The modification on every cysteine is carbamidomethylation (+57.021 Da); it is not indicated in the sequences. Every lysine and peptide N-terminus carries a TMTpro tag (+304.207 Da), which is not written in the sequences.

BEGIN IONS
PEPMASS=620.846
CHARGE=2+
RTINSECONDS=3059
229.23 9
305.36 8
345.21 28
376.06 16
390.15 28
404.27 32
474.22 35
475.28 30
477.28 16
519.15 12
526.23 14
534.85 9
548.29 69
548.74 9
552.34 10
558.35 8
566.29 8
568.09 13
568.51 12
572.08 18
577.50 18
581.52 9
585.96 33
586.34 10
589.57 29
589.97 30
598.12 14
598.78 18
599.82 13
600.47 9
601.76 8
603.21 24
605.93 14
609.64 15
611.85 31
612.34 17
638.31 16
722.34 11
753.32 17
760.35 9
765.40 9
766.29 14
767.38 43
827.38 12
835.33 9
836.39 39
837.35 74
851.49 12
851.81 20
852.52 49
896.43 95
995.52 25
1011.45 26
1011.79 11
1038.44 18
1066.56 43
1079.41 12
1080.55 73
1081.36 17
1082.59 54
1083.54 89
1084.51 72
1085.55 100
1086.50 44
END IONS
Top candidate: VDFTEAVR
How sure: probable, 90%
Elemental formula: C49[13C]7H90N12[15N]2O17
Monoisotopic mass: 1239.6784 Da
Intensity explained: 25%
Backbone bonds with an ion: 5 of 7
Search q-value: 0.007
Protein match: Bifunctional protein: zinc-containing alcohol dehydrogenase, quinone oxidoreductase (NADPH:quinone reductase), Similar to arginate lyase (KY5_5646c, A0A291QGQ3)
Position in protein: 199-206
Taxon: Streptomyces formicae
Observed mass: 1239.677 Da
Ions assigned:
y3: 345.21
b1: 404.27
y4: 474.22
b2: 519.15
parent-H2O 2+: 611.85
a3: 638.31
y6: 722.34
b4: 767.38
y7: 837.35
b5: 896.43
b7: 1066.56

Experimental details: The analysed material came from Streptomyces formicae. Sample conditions: material: whole-cell biomass; medium: SFM agar; time: 5 days growth. enzyme=trypsin. Peptides were fragmented with CID and the spectra were recorded on Orbitrap Eclipse. Expect fragment mass errors of up to 0.5 m/z.